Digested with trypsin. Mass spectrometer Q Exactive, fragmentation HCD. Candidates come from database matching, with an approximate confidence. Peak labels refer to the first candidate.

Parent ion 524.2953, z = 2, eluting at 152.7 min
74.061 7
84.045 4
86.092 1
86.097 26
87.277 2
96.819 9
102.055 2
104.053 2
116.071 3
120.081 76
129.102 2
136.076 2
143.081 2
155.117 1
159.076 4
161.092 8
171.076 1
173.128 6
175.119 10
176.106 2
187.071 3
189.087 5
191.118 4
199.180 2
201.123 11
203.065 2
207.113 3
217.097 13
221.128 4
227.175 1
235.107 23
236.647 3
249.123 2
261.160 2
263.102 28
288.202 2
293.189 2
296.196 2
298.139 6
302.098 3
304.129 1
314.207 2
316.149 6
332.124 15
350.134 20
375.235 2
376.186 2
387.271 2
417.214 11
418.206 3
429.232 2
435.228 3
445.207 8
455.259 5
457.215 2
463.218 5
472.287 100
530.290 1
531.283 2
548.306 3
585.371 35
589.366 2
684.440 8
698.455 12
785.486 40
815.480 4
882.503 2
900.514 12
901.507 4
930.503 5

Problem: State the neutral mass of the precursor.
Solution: That works out to 1046.576 Da: (m/z − 1.00728) × 2.

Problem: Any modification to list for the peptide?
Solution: The answer is no.

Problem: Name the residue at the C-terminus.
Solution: R, that is, arginine.

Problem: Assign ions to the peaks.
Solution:
- y_1 +R, 175.119
- y_2 +I, 288.202
- y_3 +S, 375.235
- y_4 +P, 472.287
- y_4^2, 236.647
- y_5 +L, 585.371
- y_5^2, 293.189
- y_6 +L, 698.455
- y_7 +S, 785.486
- y_8 +D, 900.514
- b_2 +FD, 263.102
- b_3 +S, 350.134
- b_4 +L, 463.218
- y_4-NH3, 455.259
- y_8-H2O, 882.503
- b_3-H2O, 332.124
- b_4-H2O, 445.207
- a_2, 235.107
- SL-CO internal, 173.128
- LL-CO internal, 199.180
- SL internal, 201.123
- DS internal, 203.065
- LL internal, 227.175
- SLL-H2O internal, 296.196
- DSL-H2O internal, 298.139
- SLL internal, 314.207
- DSL internal, 316.149
- DSLL internal, 429.232
- Imm-L/I, 86.097
- Imm-F, 120.081

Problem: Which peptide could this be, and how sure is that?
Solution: FDSLLPSIR [very strong]

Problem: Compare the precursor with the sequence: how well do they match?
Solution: With a calculated m/z of 524.2953, the error comes to 0.0 ppm.

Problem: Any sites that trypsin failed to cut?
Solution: None present.